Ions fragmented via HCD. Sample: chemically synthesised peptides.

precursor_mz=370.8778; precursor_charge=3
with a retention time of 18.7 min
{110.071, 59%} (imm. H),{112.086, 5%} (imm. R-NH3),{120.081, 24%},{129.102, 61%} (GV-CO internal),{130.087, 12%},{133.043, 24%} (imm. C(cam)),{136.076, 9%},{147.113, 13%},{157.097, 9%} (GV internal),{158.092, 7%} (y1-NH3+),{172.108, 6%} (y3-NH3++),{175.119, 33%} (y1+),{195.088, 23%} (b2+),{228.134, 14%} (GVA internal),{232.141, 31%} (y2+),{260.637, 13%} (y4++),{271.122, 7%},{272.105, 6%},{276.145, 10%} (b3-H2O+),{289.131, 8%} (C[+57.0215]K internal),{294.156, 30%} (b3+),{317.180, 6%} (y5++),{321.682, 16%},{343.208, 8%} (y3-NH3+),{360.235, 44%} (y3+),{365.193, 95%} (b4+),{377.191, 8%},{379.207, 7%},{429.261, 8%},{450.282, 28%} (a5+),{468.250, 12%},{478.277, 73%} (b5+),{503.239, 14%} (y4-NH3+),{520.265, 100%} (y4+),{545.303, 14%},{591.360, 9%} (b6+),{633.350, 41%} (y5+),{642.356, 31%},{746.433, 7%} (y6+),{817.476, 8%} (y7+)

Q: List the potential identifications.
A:
  HGVALLC[+57.0215]KGR (prob. 99%)